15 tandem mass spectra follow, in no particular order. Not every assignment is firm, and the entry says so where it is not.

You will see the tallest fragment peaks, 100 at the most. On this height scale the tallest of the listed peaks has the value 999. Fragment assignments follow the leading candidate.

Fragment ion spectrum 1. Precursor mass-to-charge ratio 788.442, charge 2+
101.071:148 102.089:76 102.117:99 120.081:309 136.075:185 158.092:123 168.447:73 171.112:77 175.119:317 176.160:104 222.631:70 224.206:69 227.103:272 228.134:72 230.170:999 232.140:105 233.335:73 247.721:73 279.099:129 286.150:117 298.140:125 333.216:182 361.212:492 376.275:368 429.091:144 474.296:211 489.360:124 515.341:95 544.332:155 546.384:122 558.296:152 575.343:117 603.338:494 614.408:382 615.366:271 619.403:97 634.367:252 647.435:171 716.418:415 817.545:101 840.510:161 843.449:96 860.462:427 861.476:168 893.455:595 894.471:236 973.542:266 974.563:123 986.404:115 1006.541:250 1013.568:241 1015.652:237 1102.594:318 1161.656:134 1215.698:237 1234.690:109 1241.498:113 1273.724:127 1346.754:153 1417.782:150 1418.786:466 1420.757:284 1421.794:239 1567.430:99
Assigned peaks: {"y1": 175.119, "y2": 232.140, "y6": 634.367, "y8": 860.462, "y9": 973.542, "y10": 1102.594, "b1": 361.212, "b2": 474.296, "b3": 603.338, "b4": 716.418, "b7": 1013.568, "b9": 1273.724, "y1-NH3": 158.092, "y3-NH3": 286.150, "y8-NH3": 843.449, "a1": 333.216, "a3": 575.343, "int PEA": 298.140, "int PEAFL": 558.296, "Imm-F": 120.081, "cleaved tag": 230.170}
Ranked matches: {"[TMT6plex]-MLELPEAFLAGR": "confident"}
Formula: C69[13C]4H119N16[15N]O19S; Share of listed intensity explained: 44%

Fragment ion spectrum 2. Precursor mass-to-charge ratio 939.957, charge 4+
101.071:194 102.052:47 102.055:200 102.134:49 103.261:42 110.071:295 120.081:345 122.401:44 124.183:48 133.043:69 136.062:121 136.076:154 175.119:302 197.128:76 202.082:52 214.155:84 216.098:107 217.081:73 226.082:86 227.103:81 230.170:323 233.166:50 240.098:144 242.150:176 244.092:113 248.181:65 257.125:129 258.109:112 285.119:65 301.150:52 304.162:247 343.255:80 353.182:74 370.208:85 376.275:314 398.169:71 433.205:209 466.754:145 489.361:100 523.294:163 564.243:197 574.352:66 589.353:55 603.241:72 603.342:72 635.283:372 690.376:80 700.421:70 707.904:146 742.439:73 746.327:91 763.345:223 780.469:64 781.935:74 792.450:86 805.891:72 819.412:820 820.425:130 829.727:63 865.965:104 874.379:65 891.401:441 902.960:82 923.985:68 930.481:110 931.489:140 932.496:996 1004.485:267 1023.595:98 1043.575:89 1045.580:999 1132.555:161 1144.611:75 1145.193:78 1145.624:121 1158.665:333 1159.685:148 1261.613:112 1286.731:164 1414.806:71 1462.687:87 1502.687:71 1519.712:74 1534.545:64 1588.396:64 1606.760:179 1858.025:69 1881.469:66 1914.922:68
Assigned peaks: {"y1": 175.119, "y2": 304.162, "y3": 433.205, "y4": 564.243, "y5": 635.283, "y6": 763.345, "y7": 891.401, "y8": 1004.485, "y9": 1132.555, "b1": 343.255, "b3": 603.342, "b4": 690.376, "b5": 819.412, "b6": 932.496, "b7": 1045.580, "b8": 1158.665, "b9": 1286.731, "y6-NH3": 746.327, "y7-NH3": 874.379, "int SN": 202.082, "int LQ-CO": 214.155, "int SQ": 216.098, "int SE": 217.081, "int NE-H2O": 226.082, "int EQ-H2O": 240.098, "int LQ": 242.150, "int NE": 244.092, "int QQ": 257.125, "int EQ": 258.109, "int LQQ": 370.208, "Imm-Q": 101.071, "Imm-E": 102.055, "Imm-F": 120.081, "cleaved tag": 230.170}
Ranked matches: {"[TMT6plex]-LEMSELLLQQFSSQSEASGSNEQLQQAMEER": "confident"}
Formula: C153[13C]4H255N42[15N]O59S2; Share of listed intensity explained: 62%

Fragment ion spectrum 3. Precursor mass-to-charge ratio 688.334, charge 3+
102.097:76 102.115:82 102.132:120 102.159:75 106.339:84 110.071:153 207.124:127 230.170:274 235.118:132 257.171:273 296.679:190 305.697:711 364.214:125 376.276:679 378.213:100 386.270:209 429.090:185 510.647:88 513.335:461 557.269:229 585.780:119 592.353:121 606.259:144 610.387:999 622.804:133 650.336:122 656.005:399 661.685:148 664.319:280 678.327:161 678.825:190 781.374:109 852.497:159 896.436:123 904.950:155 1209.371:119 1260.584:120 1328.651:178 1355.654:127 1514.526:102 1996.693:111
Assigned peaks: {"y1": 376.276, "y2": 513.335, "y2++": 257.171, "y3": 610.387, "y3++": 305.697, "y6": 852.497, "b1": 386.270, "b7++": 606.259, "y10-NH3++": 678.825, "b3-H3PO4": 592.353, "b3-H3PO4++": 296.679, "b4-H3PO4++": 378.213, "b7-H3PO4++": 557.269, "b8-H3PO4++": 585.780, "int PH-CO": 207.124, "int PH": 235.118, "Imm-H": 110.071, "cleaved tag": 230.170}
Ranked matches: {"[TMT6plex]-RHS[Phospho]YENDGGQPHK[TMT6plex]": "confident"}
Formula: C79[13C]8H134N25[15N]2O29P; Share of listed intensity explained: 62%

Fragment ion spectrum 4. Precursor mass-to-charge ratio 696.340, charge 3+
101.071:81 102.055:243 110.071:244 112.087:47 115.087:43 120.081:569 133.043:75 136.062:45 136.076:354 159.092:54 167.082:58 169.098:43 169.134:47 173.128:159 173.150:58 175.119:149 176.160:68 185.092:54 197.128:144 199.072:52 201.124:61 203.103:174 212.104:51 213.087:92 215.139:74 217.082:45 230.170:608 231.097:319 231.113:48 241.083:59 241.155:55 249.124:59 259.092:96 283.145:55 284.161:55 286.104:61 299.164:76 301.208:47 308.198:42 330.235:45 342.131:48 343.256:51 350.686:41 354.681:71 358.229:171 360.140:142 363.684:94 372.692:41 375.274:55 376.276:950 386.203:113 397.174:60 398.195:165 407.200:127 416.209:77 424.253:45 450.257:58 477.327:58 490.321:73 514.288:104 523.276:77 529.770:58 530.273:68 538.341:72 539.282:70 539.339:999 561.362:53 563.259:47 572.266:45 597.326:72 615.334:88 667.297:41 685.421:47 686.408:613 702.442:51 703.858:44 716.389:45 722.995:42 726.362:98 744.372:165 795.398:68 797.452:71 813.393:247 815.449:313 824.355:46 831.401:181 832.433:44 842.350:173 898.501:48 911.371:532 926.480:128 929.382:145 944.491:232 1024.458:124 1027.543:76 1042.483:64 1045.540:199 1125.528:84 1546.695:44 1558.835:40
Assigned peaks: {"y1": 376.276, "y2": 539.339, "y3": 686.408, "y4": 815.449, "y5": 944.491, "y6": 1045.540, "y6++": 523.276, "b1": 358.229, "b5": 842.350, "b6": 929.382, "y5-H2O": 926.480, "b3-H3PO4": 514.288, "b4-H3PO4": 615.334, "b5-H3PO4": 744.372, "b6-H3PO4": 831.401, "b6-H2O": 911.371, "b7-H2O": 1024.458, "a1": 330.235, "int SI-CO": 173.128, "int IT-H2O": 197.128, "int ES-H2O": 199.072, "int SI": 201.124, "int TE-CO": 203.103, "int TE-H2O": 213.087, "int IT": 215.139, "int ES": 217.082, "int TE": 231.097, "int EE-H2O": 241.083, "int EE": 259.092, "int TEE-H2O": 342.131, "int TEE": 360.140, "Imm-Q": 101.071, "Imm-E": 102.055, "Imm-F": 120.081, "Imm-Y": 136.076, "cleaved tag": 230.170}
Ranked matches: {"[TMT6plex]-QS[Phospho]STESITEEFYK[TMT6plex]": "possible", "[TMT6plex]-QSS[Phospho]TESITEEFYK[TMT6plex]": "possible"}
Same sequence; the site is what is uncertain.

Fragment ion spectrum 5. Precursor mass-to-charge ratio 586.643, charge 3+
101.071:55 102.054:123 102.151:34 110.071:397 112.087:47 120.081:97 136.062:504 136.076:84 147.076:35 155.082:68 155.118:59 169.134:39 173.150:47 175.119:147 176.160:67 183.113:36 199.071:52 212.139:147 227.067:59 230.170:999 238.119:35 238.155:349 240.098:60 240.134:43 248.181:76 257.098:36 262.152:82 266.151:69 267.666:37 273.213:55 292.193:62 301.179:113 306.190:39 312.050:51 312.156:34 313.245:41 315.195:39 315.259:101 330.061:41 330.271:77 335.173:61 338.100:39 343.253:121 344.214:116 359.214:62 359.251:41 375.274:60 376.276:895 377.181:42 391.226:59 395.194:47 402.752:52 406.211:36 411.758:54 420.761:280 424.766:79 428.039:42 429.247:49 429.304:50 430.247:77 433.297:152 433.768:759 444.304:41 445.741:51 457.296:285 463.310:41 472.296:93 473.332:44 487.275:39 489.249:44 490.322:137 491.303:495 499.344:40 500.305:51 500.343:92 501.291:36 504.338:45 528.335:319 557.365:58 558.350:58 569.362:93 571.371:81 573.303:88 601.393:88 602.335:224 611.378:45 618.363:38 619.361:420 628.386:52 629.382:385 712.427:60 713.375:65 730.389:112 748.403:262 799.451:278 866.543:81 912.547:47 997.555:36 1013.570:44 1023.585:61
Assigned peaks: {"y1": 376.276, "y2": 491.303, "y3": 619.361, "y4": 748.403, "b1": 343.253, "b2": 457.296, "b3": 528.335, "b4": 629.382, "y1-NH3": 359.251, "y3-NH3": 602.335, "y3-H2O++": 301.179, "y4-H2O": 730.389, "b4-H2O": 611.378, "b6-H3PO4": 799.451, "a1": 315.259, "a2": 429.304, "a3": 500.343, "Imm-Q": 101.071, "Imm-E": 102.054, "cleaved tag": 230.170}
Ranked matches: {"[TMT6plex]-LNATTS[Phospho]LEQDK[TMT6plex]": "likely", "[TMT6plex]-LNATT[Phospho]SLEQDK[TMT6plex]": "unlikely"}
Same sequence; the site is what is uncertain.

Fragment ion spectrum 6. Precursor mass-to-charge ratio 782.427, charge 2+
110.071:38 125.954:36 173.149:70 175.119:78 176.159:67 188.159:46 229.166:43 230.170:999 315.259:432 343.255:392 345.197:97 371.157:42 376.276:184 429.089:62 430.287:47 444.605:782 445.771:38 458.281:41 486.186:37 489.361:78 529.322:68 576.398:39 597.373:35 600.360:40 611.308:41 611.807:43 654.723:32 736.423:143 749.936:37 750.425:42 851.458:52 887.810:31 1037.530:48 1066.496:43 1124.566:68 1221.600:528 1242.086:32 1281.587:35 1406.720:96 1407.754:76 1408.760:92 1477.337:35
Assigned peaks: {"y1": 376.276, "y2": 489.361, "y3": 576.398, "y4": 736.423, "y5": 851.458, "y7": 1037.530, "y8": 1124.566, "y9": 1221.600, "y9++": 611.308, "b1": 343.255, "a1": 315.259, "int PSGE": 371.157, "int PSGED": 486.186, "cleaved tag": 230.170, "y9++ iso1": 611.807}
Ranked matches: {"[TMT6plex]-IPSGEDC[Carbamidomethyl]SLK[TMT6plex]": "confident"}
Formula: C61[13C]8H116N14[15N]2O22S; Share of listed intensity explained: 59%

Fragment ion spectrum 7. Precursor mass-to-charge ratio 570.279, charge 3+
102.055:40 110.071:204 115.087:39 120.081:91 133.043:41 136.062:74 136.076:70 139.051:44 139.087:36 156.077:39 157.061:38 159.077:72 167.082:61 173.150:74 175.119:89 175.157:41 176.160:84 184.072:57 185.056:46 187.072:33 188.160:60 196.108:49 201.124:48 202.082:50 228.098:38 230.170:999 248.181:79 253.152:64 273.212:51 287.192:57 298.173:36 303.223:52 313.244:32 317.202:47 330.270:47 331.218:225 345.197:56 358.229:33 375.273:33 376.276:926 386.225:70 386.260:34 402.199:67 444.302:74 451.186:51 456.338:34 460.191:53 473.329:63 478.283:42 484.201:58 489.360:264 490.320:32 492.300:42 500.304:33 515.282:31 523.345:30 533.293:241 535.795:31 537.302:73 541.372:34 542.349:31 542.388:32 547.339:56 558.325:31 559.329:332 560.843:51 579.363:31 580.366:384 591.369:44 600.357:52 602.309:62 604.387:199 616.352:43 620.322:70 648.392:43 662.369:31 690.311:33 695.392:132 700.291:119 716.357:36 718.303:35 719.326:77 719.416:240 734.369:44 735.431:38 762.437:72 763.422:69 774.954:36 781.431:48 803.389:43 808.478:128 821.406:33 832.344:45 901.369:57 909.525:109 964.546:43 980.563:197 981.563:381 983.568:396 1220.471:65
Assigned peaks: {"y1": 376.276, "y2": 489.360, "y3": 604.387, "y4": 719.416, "b1": 317.202, "b2": 484.201, "b4": 718.303, "b5": 832.344, "b9": 1220.471, "b2-H3PO4": 386.225, "b3-H3PO4": 533.293, "b4-H3PO4": 620.322, "b4-H2O": 700.291, "b5-H3PO4": 734.369, "b6-H3PO4": 821.406, "b6-H2O": 901.369, "a4": 690.311, "Imm-F": 120.081, "cleaved tag": 230.170}
Ranked matches: {"[TMT6plex]-SS[Phospho]FSNSADDIK[TMT6plex]": "confident"}
Formula: C64[13C]8H116N15[15N]2O28P; Share of listed intensity explained: 38%

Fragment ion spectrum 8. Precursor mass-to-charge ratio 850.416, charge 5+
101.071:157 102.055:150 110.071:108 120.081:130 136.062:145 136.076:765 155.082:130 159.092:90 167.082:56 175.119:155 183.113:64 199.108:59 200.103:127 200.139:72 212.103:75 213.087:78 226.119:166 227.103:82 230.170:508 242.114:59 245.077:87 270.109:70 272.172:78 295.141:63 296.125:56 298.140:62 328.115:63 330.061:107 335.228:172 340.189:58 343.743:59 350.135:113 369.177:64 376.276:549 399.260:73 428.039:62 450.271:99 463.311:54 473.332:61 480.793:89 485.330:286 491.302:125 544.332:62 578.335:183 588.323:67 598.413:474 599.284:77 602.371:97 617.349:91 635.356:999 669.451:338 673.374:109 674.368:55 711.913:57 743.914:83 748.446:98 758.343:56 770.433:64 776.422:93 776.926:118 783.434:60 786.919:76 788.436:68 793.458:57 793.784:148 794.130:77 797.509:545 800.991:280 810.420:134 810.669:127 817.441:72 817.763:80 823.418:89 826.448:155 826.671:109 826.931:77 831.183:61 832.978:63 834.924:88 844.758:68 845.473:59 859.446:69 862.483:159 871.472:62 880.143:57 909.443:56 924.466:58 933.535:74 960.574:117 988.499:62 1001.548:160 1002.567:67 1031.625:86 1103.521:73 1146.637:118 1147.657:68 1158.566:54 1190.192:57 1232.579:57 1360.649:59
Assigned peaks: {"y1": 376.276, "y2": 491.302, "y3": 578.335, "y4": 635.356, "y5": 748.446, "y6": 862.483, "b3": 485.330, "b4": 598.413, "b5": 669.451, "b6": 797.509, "b7": 960.574, "b9": 1146.637, "y4-H2O": 617.349, "int PGA": 226.119, "int DPG": 270.109, "int YAD": 350.135, "int K[TMT6plex]AD": 544.332, "int ADEK[TMT6plex]": 673.374, "Imm-Q": 101.071, "Imm-E": 102.055, "Imm-Y": 136.076, "cleaved tag": 230.170}
Ranked matches: {"[TMT6plex]-AALLAQYADVTDEEDEADEK[TMT6plex]ADPGAS[Phospho]TANIGSDK[TMT6plex]": "possible", "[TMT6plex]-AALLAQYADVT[Phospho]DEEDEADEK[TMT6plex]ADPGASTANIGSDK[TMT6plex]": "unlikely", "[TMT6plex]-AALLAQYADVTDEEDEADEK[TMT6plex]ADPGAST[Phospho]ANIGSDK[TMT6plex]": "unlikely"}
Same sequence; the site is what is uncertain.

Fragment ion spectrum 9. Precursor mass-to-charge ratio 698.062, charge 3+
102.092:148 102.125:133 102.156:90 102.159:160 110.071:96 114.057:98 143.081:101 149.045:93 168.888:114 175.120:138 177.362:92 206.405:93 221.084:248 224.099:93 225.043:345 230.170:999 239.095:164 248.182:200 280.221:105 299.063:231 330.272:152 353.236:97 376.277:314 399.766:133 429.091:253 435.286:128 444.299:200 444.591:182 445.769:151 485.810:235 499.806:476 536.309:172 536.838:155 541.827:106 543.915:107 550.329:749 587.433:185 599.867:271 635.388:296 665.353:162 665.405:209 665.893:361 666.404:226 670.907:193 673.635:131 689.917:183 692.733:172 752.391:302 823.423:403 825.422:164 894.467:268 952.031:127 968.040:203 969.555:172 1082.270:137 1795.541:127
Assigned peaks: {"y1": 376.277, "y2": 536.309, "y3": 665.353, "y4": 752.391, "y5": 823.423, "y6": 894.467, "b1": 587.433, "b3++": 399.766, "b4++": 435.286, "b5++": 499.806, "b6++": 550.329, "b7++": 599.867, "b8++": 635.388, "b9++": 670.907, "b6-NH3++": 541.827, "cleaved tag": 230.170}
Ranked matches: {"[TMT6plex]-K[TMT6plex]PNAETVAASEC[Carbamidomethyl]K[TMT6plex]": "confident"}
Formula: C81[13C]12H157N20[15N]3O28S; Share of listed intensity explained: 44%

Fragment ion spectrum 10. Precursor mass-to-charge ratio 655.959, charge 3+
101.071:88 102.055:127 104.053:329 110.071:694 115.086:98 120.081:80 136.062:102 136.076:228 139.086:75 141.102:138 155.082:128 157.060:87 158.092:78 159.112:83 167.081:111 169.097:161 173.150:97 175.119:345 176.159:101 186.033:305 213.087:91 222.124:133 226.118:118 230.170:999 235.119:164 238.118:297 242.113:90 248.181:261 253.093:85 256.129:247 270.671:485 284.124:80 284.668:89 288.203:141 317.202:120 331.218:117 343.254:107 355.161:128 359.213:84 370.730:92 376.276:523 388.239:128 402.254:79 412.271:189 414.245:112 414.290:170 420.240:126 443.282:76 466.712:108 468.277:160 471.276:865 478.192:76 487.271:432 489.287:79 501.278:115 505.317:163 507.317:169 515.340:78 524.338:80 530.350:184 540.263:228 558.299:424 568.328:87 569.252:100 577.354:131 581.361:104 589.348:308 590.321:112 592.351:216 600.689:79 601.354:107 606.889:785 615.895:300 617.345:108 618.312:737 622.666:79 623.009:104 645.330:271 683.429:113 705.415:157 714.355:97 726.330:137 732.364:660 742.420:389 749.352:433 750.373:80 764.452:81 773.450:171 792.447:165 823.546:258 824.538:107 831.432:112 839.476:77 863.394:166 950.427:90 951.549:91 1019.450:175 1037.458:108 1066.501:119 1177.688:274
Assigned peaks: {"y1": 175.119, "y2": 288.203, "b1": 359.213, "b2": 487.271, "b3": 618.312, "b4": 749.352, "b5": 863.394, "b6": 950.427, "b7": 1037.458, "y1-NH3": 158.092, "y4-H3PO4": 414.245, "y5-H3PO4": 501.278, "y6-H3PO4": 558.299, "y7-H3PO4": 645.330, "y8-H3PO4": 732.364, "y9-H3PO4": 831.432, "b7-H2O": 1019.450, "a1": 331.218, "a3": 590.321, "Imm-Q": 101.071, "Imm-E": 102.055, "Imm-M": 104.053, "cleaved tag": 230.170}
Ranked matches: {"[TMT6plex]-EQMMNSSVSSGSGS[Phospho]LR": "probable", "[TMT6plex]-EQMMNSSVSSGS[Phospho]GSLR": "unlikely"}
Same sequence; the site is what is uncertain.
Formula: C71[13C]4H130N22[15N]O32PS2; Share of listed intensity explained: 32%

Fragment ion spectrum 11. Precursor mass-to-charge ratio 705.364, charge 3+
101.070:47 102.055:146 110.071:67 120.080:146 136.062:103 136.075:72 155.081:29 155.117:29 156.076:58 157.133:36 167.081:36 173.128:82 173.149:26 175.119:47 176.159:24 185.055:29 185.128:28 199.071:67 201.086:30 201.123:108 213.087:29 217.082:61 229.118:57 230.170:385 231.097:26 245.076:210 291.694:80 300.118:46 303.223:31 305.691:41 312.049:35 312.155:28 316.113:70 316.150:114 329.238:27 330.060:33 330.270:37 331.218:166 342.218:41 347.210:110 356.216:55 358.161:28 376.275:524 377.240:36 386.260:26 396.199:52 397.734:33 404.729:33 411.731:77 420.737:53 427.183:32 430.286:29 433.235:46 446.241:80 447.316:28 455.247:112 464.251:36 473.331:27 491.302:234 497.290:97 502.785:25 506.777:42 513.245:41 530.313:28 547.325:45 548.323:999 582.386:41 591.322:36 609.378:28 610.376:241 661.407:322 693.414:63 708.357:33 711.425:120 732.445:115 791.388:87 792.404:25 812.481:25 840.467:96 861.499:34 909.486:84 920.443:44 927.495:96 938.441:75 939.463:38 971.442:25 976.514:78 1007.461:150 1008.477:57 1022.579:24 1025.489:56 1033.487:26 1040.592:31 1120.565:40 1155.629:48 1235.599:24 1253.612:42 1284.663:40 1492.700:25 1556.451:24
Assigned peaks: {"y1": 376.275, "y2": 491.302, "y3": 548.323, "y4": 661.407, "y5": 732.445, "y7": 976.514, "b1": 331.218, "b4": 708.357, "b6": 938.441, "y3-H2O": 530.313, "b3-H3PO4": 497.290, "b4-H3PO4": 610.376, "b5-H3PO4": 711.425, "b5-H2O": 791.388, "b6-H3PO4": 840.467, "b7-H3PO4": 927.495, "b7-H2O": 1007.461, "a1": 303.223, "int AL-CO": 157.133, "int SL-CO": 173.128, "int AL": 185.128, "int ES-H2O": 199.071, "int EA": 201.086, "int SL": 201.123, "int TE-H2O": 213.087, "int ES": 217.082, "int LD": 229.118, "int TE": 231.097, "int DE": 245.076, "int DEA": 316.113, "int SLD": 316.150, "int LDE": 358.161, "Imm-E": 102.055, "cleaved tag": 230.170}
Ranked matches: {"[TMT6plex]-TPS[Phospho]LTESLDEALGDK[TMT6plex]": "confident"}
Formula: C82[13C]8H151N18[15N]2O35P; Share of listed intensity explained: 63%

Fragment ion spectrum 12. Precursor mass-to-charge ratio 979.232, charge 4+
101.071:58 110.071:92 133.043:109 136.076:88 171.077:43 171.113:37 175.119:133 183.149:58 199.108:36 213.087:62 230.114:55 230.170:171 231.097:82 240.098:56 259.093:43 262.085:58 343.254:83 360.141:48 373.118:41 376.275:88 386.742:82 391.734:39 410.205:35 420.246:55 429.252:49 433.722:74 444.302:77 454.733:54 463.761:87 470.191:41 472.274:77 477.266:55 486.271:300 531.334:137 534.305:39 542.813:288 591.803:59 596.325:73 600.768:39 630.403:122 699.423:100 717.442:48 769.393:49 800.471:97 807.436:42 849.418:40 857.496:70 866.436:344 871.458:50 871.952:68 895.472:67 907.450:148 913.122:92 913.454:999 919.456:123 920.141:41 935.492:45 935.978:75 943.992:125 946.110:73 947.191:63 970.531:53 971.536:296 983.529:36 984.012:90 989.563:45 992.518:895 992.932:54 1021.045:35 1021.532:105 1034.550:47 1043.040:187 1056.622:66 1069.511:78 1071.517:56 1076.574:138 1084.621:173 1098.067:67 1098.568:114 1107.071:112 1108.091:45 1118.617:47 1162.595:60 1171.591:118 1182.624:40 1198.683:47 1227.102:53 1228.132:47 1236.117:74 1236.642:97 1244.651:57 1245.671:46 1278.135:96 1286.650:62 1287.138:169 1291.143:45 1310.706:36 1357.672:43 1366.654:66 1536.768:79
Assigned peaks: {"y1": 175.119, "y7": 866.436, "y7++": 433.722, "y9": 1076.574, "y13": 1536.768, "y15++": 895.472, "y16++": 943.992, "y17++": 992.518, "y18++": 1043.040, "y19++": 1107.071, "y20++": 1171.591, "y21++": 1236.117, "y23++": 1366.654, "b1": 343.254, "b2": 444.302, "b3": 531.334, "b4": 630.403, "b8": 1069.511, "y7-NH3": 849.418, "y17-NH3++": 984.012, "y19-H2O++": 1098.067, "y19-NH3++": 1098.568, "y20-H2O++": 1162.595, "y21-H2O++": 1227.102, "y22-NH3++": 1278.135, "b5-H2O": 699.423, "b6-H3PO4": 800.471, "b7-H3PO4": 857.496, "b8-H3PO4": 971.536, "b9-H3PO4": 1084.621, "b10-H3PO4": 1244.651, "int TP-CO": 171.113, "int TP": 199.108, "int TE-H2O": 213.087, "int QT": 230.114, "int TE": 231.097, "int EE": 259.093, "int C[Carbamidomethyl]T": 262.085, "int TEE": 360.141, "Imm-Q": 101.071, "Imm-C(cam)": 133.043, "Imm-Y": 136.076, "cleaved tag": 230.170}
Ranked matches: {"[TMT6plex]-ITSVST[Phospho]GNLC[Carbamidomethyl]TEEQTPPPRPEAYPIPTQTYTR": "likely", "[TMT6plex]-ITSVS[Phospho]TGNLC[Carbamidomethyl]TEEQTPPPRPEAYPIPTQTYTR": "unlikely"}
Same sequence; the site is what is uncertain.

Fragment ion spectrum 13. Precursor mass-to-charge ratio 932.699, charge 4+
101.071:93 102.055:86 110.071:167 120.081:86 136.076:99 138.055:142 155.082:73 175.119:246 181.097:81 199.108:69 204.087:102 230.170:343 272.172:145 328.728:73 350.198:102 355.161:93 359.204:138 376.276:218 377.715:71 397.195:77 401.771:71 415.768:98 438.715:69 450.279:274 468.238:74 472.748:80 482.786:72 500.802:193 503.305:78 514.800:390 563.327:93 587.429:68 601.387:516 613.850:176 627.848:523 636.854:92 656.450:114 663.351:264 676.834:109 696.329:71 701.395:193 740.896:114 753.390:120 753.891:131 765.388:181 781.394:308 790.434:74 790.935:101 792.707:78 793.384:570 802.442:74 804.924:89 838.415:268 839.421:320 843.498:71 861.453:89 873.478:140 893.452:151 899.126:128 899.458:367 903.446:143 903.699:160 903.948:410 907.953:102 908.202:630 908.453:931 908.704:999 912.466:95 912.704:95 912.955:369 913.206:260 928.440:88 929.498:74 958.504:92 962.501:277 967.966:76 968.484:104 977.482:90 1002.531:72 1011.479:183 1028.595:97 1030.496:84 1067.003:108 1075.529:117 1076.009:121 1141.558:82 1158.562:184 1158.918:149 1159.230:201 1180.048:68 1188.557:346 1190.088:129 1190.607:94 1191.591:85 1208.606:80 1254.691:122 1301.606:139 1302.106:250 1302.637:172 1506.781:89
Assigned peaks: {"y1": 175.119, "y3": 359.204, "y6++": 350.198, "y15++": 765.388, "y17++": 903.446, "y18++": 967.966, "y19++": 1011.479, "y22++": 1188.557, "y22+++": 792.707, "y24++": 1301.606, "b1": 587.429, "b3++": 415.768, "b7++": 676.834, "y10-NH3": 1141.558, "y20-NH3++": 1067.003, "y22-NH3++": 1180.048, "b4-H3PO4++": 450.279, "b5-H3PO4": 1028.595, "b5-H3PO4++": 514.800, "b6-H3PO4++": 563.327, "b7-H3PO4": 1254.691, "b7-H3PO4++": 627.848, "b9-H3PO4++": 740.896, "b10-H3PO4++": 804.924, "b12-H3PO4++": 912.955, "b13-H3PO4++": 977.482, "p-H3PO4++++": 908.202, "p-NH3++++": 928.440, "int PEQ": 355.161, "Imm-Q": 101.071, "Imm-E": 102.055, "Imm-F": 120.081, "cleaved tag": 230.170, "p-H3PO4++++ iso1": 908.453, "p-H3PO4++++ iso2": 908.704, "y24++ iso1": 1302.106}
Ranked matches: {"[TMT6plex]-K[TMT6plex]GWS[Phospho]EPEPEQSEEFGGGTVTQTESPRPSR": "confident"}
Formula: C151[13C]8H246N41[15N]2O58P; Share of listed intensity explained: 45%

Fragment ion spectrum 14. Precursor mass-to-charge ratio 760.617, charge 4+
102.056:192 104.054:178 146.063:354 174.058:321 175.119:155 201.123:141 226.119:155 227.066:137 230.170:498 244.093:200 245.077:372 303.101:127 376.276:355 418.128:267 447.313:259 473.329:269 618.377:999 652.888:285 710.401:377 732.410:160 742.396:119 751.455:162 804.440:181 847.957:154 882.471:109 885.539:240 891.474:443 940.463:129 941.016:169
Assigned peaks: {"y1": 376.276, "y6": 885.539, "y9++": 618.377, "y15++": 940.463, "b1": 174.058, "b2": 303.101, "b3": 418.128, "y10-H3PO4++": 652.888, "y11-H3PO4++": 710.401, "y13-H3PO4++": 804.440, "y14-H3PO4++": 847.957, "y15-H3PO4++": 891.474, "y16-H3PO4++": 941.016, "a1": 146.063, "int SL": 201.123, "int ED-H2O": 227.066, "int DQ": 244.093, "int ED": 245.077, "Imm-E": 102.056, "Imm-M": 104.054, "cleaved tag": 230.170}
Ranked matches: {"[Acetyl]-MEDIDQSSLVSSSTDS[Phospho]PPRPPPAFK[TMT6plex]": "confident"}
Formula: C125[13C]4H205N31[15N]O48PS; Share of listed intensity explained: 82%

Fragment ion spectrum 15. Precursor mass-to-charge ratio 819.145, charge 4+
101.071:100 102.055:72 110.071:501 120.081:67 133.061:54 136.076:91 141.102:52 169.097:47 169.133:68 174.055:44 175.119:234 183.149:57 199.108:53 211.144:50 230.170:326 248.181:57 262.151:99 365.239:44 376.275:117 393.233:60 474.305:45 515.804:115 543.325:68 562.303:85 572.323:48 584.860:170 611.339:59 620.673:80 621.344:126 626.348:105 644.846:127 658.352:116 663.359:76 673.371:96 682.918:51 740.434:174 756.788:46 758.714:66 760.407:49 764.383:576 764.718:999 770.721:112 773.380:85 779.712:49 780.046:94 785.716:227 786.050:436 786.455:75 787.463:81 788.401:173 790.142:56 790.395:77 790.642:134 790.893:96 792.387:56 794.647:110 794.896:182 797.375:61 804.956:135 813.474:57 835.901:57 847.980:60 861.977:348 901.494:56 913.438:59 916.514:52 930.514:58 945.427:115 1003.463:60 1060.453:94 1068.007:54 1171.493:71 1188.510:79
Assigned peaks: {"y1": 175.119, "y2": 262.151, "y4": 474.305, "b3": 611.339, "b6++": 584.860, "b8++": 682.918, "b9++": 740.434, "b10++": 804.956, "b11++": 861.977, "b12++": 930.514, "b12+++": 620.673, "b13+++": 663.359, "y5-H3PO4": 543.325, "y6-H3PO4": 658.352, "y7-H3PO4": 773.380, "y9-H3PO4": 945.427, "y10-H3PO4": 1060.453, "y11-H3PO4": 1188.510, "p-H3PO4++++": 794.647, "Imm-Q": 101.071, "Imm-E": 102.055, "Imm-H": 110.071, "Imm-F": 120.081, "cleaved tag": 230.170, "p-H3PO4++++ iso1": 794.896}
Ranked matches: {"[TMT6plex]-FSFLSK[TMT6plex]PVDENHQQDGDDDS[Phospho]LVSR": "confident"}
Formula: C132[13C]8H216N35[15N]2O51P; Share of listed intensity explained: 39%

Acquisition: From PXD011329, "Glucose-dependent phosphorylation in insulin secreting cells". The sample was obtained from Rattus norvegicus. The protease used was trypsin. Acquisition was done on LTQ Orbitrap Elite.